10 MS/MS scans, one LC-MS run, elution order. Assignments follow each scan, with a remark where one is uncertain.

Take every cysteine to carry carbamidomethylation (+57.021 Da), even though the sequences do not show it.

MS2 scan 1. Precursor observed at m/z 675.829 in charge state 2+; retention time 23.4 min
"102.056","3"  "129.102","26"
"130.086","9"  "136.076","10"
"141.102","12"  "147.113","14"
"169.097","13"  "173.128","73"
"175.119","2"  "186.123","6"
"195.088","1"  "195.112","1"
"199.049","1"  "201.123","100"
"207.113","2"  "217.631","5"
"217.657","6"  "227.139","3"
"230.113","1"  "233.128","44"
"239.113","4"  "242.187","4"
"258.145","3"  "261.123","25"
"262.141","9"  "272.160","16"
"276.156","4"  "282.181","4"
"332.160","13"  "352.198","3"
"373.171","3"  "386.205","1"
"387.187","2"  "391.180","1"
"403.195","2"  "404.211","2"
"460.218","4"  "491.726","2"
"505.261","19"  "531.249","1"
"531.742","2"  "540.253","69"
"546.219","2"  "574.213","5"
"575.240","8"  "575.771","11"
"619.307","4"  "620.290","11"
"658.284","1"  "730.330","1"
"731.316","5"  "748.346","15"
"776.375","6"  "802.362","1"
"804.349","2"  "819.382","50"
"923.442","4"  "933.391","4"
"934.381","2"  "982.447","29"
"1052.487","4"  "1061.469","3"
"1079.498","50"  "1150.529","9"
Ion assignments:
mz,ion
201.123,b2
173.128,a2
540.253,y9++
1079.498,y9
819.382,y7
233.128,int(PY-CO)
982.447,y8
129.102,y1-H2O
261.123,int(PY)
505.261,y4
272.160,b3
748.346,y6
147.113,y1
169.097,int(AP)
332.160,int(APY)
141.102,int(AP-CO)
575.771,y10++
620.290,y5
136.076,imm(Y)
1150.529,y10
130.086,y1-NH3
731.316,y6-NH3
460.218,int(PYAQ)
276.156,y2
282.181,int(LAP)
258.145,y2-H2O
102.056,imm(E)
387.187,y3-NH3
404.211,y3
491.726,y8++
531.742,y9-NH3++
403.195,int(APYA)
386.205,y3-H2O
730.330,y6-H2O
531.249,y9-H2O++
802.362,y7-NH3
230.113,int(TQ)
Best candidate: SLAPYAQDTQEK (firm)
Calculated monoisotopic mass: 1349.6463 Da

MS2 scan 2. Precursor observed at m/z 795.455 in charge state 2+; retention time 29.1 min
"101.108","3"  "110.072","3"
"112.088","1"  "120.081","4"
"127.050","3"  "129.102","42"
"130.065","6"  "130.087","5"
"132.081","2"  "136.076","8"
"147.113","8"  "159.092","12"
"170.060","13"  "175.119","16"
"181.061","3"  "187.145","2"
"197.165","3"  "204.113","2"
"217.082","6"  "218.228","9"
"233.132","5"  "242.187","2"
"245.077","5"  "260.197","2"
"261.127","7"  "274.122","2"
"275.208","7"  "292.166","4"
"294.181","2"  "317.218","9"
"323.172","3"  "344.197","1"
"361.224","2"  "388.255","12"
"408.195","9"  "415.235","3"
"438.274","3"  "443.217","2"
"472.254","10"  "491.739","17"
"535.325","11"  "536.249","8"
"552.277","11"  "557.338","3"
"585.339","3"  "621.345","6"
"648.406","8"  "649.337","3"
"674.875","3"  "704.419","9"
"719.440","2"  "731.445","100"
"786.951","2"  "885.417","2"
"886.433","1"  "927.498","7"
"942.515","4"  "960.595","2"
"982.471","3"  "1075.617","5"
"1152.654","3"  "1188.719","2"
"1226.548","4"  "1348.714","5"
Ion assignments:
mz,ion
129.102,y1-H2O
147.113,y1
136.076,imm(Y)
648.406,y5
275.208,y2
1348.714,y11
130.087,y1-NH3
1075.617,y9
942.515,b8
1152.654,b10
101.108,a1
674.875,y11++
438.274,y3
719.440,y6
1188.719,y10
960.595,y8
242.187,b2
786.951,precursor-NH3++
Best candidate: KICLDLQAPLYKK (firm)
Calculated monoisotopic mass: 1588.9011 Da

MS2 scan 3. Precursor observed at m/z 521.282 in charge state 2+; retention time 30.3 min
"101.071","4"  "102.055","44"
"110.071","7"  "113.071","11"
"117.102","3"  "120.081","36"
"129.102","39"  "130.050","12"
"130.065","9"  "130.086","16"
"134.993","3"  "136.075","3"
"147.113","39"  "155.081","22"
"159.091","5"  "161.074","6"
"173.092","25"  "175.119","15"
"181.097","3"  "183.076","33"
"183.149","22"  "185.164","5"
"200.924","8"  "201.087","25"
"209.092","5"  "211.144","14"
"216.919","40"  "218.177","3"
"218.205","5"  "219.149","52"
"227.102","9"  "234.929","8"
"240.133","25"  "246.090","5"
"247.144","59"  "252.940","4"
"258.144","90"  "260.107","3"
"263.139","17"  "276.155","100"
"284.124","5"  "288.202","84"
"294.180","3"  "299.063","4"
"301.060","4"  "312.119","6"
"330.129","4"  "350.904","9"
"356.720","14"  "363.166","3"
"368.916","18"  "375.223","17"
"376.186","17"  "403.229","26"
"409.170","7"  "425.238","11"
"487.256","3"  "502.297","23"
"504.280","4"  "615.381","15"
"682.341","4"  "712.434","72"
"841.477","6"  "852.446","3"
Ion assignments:
mz,ion
288.202,y2
712.434,y6
102.055,a1
183.076,b2-H2O
403.229,y3
201.087,b2
173.092,a2
502.297,y4
615.381,y5
175.119,y1
356.720,y6++
425.238,int(PLVD)
409.170,b4-H2O
841.477,y7
312.119,b3-H2O
330.129,b3
Best candidate: EAEPLVDIR (firm)
Calculated monoisotopic mass: 1040.5502 Da

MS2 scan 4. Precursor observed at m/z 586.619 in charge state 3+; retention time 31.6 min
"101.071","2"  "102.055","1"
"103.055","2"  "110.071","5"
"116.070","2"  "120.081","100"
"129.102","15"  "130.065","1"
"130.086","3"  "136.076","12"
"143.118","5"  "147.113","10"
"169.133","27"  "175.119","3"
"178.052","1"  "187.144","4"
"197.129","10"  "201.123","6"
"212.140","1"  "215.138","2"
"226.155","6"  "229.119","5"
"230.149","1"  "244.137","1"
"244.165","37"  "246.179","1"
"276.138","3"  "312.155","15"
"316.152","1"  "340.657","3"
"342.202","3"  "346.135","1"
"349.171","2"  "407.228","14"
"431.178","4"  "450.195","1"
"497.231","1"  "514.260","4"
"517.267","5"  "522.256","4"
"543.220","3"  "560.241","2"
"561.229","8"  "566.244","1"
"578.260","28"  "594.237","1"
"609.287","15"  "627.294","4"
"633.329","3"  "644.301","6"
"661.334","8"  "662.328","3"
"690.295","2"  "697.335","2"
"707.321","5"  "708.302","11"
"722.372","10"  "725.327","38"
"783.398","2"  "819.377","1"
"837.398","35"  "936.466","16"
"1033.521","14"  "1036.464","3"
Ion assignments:
mz,ion
120.081,imm(F)
725.327,b6
244.165,y2
837.398,y7
578.260,b5
169.133,int(PV-CO)
936.466,y8
609.287,y5
312.155,int(PVD)
129.102,y1-H2O
1033.521,y9
407.228,y3
136.076,imm(Y)
708.302,b6-NH3
722.372,y6
197.129,int(PV)
147.113,y1
561.229,b5-NH3
661.334,b6-CH4SO
201.123,int(LS)
226.155,y2-H2O
229.119,int(DL)
707.321,b6-H2O
517.267,y9++
431.178,int(DLSD)
627.294,int(PVDLSD)
514.260,b5-CH4SO
522.256,y4
130.086,y1-NH3
276.138,b2
697.335,a6
450.195,int(TSNF)
212.140,b2-CH4SO
316.152,int(DLS)
Best candidate: KM(ox)TSNFPVDLSDYPK (firm)
Calculated monoisotopic mass: 1756.8342 Da

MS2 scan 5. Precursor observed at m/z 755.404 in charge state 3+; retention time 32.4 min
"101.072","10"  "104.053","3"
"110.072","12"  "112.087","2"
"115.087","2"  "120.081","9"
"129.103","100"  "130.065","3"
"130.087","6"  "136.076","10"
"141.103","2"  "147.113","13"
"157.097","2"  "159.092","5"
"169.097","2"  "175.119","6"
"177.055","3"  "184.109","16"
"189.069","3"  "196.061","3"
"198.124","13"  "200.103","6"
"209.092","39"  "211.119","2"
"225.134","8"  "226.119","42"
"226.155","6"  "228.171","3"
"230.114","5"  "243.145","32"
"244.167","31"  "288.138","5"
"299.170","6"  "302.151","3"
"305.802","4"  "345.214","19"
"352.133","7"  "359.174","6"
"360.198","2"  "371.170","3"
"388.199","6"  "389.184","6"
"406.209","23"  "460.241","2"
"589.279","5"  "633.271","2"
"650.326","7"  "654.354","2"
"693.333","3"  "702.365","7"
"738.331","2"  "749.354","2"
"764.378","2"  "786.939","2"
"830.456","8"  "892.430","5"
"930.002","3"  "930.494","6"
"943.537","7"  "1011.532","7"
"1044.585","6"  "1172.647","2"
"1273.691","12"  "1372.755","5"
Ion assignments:
mz,ion
129.103,y1-H2O
226.119,b2-NH3
243.145,b2
244.167,y2
406.209,b3
345.214,y3
147.113,y1
1273.691,y11
136.076,imm(Y)
101.072,imm(Q)
225.134,b2-H2O
830.456,y7
1011.532,y18++
943.537,y8
702.365,y6
352.133,int(YGM)
388.199,b3-H2O
200.103,int(AQ)
389.184,b3-NH3
130.087,y1-NH3
1044.585,y9
226.155,y2-H2O
299.170,int(VAQ)
359.174,int(GMVA)
589.279,y5
1372.755,y12
892.430,b8
230.114,int(TQ)
288.138,int(GMV)
104.053,imm(M)
189.069,int(GM)
693.333,b6
930.002,y17++
302.151,int(MVA)
460.241,y4
764.378,b7
1172.647,y10
Best candidate: NKYGMVAQVTQTLKLEDTPK (firm)
Calculated monoisotopic mass: 2263.1882 Da

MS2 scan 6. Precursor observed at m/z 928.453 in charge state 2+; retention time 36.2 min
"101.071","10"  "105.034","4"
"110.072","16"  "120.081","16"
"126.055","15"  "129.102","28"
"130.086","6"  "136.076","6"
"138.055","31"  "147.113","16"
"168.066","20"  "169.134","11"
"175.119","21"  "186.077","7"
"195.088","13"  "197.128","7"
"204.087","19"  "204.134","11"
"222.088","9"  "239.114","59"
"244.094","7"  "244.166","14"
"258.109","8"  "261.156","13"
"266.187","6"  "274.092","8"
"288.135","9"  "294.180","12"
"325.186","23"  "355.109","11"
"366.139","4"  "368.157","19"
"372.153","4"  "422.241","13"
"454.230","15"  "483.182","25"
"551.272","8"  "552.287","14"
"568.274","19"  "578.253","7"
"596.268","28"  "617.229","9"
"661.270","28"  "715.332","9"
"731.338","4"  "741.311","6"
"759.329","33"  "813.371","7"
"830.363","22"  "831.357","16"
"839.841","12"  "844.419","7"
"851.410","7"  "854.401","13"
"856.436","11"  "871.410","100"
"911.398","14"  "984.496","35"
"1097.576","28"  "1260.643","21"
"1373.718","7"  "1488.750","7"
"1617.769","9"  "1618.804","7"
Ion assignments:
mz,ion
871.410,y7
239.114,b2
984.496,y8
759.329,b6
596.268,b5
1097.576,y9
661.270,y5
483.182,b4
325.186,int(IPN)
1260.643,y10
175.119,y1
368.157,b3
568.274,a5
110.072,imm(H)
422.241,int(PIPN)
854.401,b7-H2O
1488.750,y12
1373.718,y11
578.253,b5-H2O
136.076,imm(Y)
741.311,b6-H2O
731.338,a6
Best candidate: THEDLYIIPIPNCDR (firm)
Calculated monoisotopic mass: 1854.8934 Da

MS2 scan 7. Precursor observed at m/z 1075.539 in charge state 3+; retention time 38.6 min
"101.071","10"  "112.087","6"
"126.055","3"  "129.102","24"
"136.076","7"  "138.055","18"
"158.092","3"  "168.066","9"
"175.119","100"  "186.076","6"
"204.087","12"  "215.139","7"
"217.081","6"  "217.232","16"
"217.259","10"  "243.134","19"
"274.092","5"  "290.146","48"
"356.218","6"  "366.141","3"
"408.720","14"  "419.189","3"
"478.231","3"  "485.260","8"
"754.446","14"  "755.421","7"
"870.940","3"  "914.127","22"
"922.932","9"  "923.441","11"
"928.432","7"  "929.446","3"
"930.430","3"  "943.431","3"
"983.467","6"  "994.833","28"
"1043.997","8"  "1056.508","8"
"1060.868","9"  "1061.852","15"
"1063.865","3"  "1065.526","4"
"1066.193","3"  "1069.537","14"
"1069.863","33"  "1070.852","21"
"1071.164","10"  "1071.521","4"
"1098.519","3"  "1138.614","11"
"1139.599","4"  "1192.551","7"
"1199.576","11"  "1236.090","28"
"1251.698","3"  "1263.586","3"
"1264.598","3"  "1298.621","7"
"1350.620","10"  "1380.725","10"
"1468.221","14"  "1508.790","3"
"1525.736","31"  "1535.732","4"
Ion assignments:
mz,ion
175.119,y1
290.146,y2
1069.863,precursor-NH3+++
1525.736,b26++
994.833,y25+++
1236.090,y21++
243.134,b2
1468.221,b25++
408.720,y6++
754.446,b6
1069.537,precursor-H2O+++
923.441,y15++ iso1
1138.614,b10
1350.620,y11-NH3
101.071,imm(Q)
1380.725,b12
922.932,y15++
485.260,b4
1043.997,y17++
136.076,imm(Y)
215.139,a2
1192.551,y9-NH3
356.218,b3
112.087,imm(R-NH3)
1535.732,y13-H2O
478.231,int(QYSV)
1264.598,y10-NH3 iso1
419.189,y3
1263.586,y10-NH3
1251.698,b11
870.940,b15-H2O++
158.092,y1-NH3
1508.790,b13
Best candidate: LELELRPTGEIEQYSVSATYELQREDR (good)
Calculated monoisotopic mass: 3223.5997 Da

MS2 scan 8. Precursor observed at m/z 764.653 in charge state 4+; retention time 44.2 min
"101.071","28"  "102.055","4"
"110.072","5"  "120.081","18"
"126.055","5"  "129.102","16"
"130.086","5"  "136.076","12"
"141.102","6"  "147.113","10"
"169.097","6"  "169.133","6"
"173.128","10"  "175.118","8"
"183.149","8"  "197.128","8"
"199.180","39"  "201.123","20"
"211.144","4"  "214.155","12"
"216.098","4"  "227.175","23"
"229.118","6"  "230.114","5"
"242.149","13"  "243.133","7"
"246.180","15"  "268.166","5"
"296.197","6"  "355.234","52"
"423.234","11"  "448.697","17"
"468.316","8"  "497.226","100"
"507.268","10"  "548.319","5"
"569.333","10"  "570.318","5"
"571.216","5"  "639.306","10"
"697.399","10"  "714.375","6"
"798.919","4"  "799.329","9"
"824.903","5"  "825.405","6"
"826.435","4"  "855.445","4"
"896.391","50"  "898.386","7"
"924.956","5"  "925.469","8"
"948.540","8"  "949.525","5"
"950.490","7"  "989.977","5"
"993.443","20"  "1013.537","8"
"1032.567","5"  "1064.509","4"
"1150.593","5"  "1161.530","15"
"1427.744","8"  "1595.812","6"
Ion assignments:
mz,ion
497.226,y8++
355.234,b3
896.391,y7
199.180,a2
101.071,imm(Q)
227.175,b2
993.443,y8
120.081,imm(F)
448.697,y7++
1161.530,y10
242.149,int(LQ)
136.076,imm(Y)
214.155,int(LQ-CO)
423.234,y3
639.306,y5
799.329,y6
197.128,int(VP)
468.316,b4
183.149,int(LP-CO)
175.118,y1
169.097,int(PA)
169.133,int(VP-CO)
141.102,int(PA-CO)
268.166,int(PLG)
110.072,imm(H)
571.216,int(PPCTD)
211.144,int(LP)
Best candidate: LLQLPLGFLYVHHTYVPAPPCTDFTR (good)
Calculated monoisotopic mass: 3054.5790 Da

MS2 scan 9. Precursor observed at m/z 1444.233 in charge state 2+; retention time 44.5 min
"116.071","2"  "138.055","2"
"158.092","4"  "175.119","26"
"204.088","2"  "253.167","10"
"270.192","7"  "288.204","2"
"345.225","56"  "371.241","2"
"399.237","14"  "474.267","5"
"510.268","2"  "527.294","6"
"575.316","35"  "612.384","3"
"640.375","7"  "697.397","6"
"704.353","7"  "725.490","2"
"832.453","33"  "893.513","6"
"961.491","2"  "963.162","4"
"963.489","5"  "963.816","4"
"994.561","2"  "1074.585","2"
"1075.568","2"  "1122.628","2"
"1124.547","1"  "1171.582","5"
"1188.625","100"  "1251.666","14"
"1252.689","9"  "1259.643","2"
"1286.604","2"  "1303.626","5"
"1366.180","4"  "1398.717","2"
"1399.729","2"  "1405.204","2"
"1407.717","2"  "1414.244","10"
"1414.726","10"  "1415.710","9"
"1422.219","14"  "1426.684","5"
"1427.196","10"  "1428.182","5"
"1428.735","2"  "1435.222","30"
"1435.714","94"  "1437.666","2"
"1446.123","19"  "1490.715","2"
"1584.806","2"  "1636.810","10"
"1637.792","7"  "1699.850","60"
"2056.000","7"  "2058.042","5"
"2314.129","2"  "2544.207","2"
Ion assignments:
mz,ion
1188.625,y10
1435.714,precursor-NH3++
1699.850,b14
345.225,y3
575.316,y5
832.453,y7
1435.222,precursor-H2O++
175.119,y1
1251.666,b11
399.237,b3
1636.810,y13
253.167,b2-NH3
704.353,y6
270.192,b2
2056.000,b17
640.375,b5
893.513,b8
697.397,b6
527.294,b4
1171.582,y10-NH3
474.267,y4
1303.626,y11
158.092,y1-NH3
612.384,a5
288.204,y2
1584.806,b13
961.491,y8
1286.604,y11-NH3
1399.729,b12 iso1
1398.717,b12
1074.585,y9
510.268,b4-NH3
1122.628,b10
994.561,b9
371.241,a3
1124.547,y19++
Best candidate: LREQLGPVTQEFWDNLEKETEGLR (firm)
Calculated monoisotopic mass: 2886.4512 Da

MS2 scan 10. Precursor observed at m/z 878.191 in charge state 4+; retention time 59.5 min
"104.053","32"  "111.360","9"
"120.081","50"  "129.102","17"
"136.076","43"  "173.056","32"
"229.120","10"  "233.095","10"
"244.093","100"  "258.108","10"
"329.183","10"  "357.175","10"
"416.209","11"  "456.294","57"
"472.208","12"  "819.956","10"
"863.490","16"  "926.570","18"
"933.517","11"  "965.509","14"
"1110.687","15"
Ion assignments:
mz,ion
244.093,b3
456.294,y4
136.076,imm(Y)
104.053,imm(M)
173.056,b2
926.570,y9
863.490,y18++
1110.687,y11
965.509,y20++
472.208,b5
933.517,y20-CH4SO++
357.175,b4
819.956,y17++
329.183,a4
233.095,int(MT)
Best candidate: DGAIDLGYDLLMTMAGM(ox)SGGPM(ox)GLAISAALKPALR (fair); or DGAIDLGYDLLMTM(ox)AGMSGGPM(ox)GLAISAALKPALR (speculative); or DGAIDLGYDLLM(ox)TMAGMSGGPM(ox)GLAISAALKPALR (speculative)
Same sequence; the site is what is uncertain.

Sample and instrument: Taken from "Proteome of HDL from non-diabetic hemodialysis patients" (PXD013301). The biological source of the sample is Homo sapiens. Experimental condition: material: HDL from plasma; clinical group: hemodialysis, non-diabetic. The digest was prepared with trypsin. Spectrometer: Q Exactive.